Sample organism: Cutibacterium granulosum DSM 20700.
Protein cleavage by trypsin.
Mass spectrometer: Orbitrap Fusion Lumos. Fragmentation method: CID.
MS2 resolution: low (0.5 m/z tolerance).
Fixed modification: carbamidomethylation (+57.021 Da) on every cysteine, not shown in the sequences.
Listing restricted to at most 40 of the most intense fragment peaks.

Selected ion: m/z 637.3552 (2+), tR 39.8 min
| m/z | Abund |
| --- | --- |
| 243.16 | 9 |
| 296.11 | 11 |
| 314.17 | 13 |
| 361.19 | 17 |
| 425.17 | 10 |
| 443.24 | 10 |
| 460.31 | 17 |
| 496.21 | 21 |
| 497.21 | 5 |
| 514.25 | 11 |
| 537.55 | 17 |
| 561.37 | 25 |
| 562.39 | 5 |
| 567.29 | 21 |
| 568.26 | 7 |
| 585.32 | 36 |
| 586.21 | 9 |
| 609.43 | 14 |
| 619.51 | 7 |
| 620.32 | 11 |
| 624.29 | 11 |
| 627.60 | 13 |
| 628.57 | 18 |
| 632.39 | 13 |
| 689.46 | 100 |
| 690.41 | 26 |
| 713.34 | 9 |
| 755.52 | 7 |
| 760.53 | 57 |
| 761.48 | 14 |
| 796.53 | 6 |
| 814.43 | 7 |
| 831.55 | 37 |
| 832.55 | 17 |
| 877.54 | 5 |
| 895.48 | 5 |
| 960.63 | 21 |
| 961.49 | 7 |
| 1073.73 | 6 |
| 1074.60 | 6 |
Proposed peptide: EALEAAGATVTLK
Match probability: 0.99
Chemical formula: C55H96N14O20
Calculated mass: 1272.6925 Da
Precursor mass error: +2.6 ppm
Matched intensity: 89%
Protein match: Large ribosomal subunit protein bL12 (rplL, U1F873)
Position in protein: 119-131
Precursor neutral mass: 1272.696 Da
Identified fragments: 361.19 is y3 | 460.31 is y4 | 561.37 is y5 | 632.39 is y6 | 689.46 is y7 | 760.53 is y8 | 831.55 is y9 | 960.63 is y10 | 1073.73 is y11 | 537.55 is y11 2+ | 314.17 is b3 | 443.24 is b4 | 514.25 is b5 | 585.32 is b6 | 713.34 is b8 | 814.43 is b9 | 243.16 is y2-NH3 | 296.11 is b3-H2O | 425.17 is b4-H2O | 496.21 is b5-H2O | 567.29 is b6-H2O | 624.29 is b7-H2O | 796.53 is b9-H2O | 895.48 is b10-H2O | 628.57 is p-H2O 2+ | 562.39 is y5 13C | 568.26 is b6-H2O 13C | 586.21 is b6 13C | 690.41 is y7 13C | 761.48 is y8 13C | 832.55 is y9 13C | 961.49 is y10 13C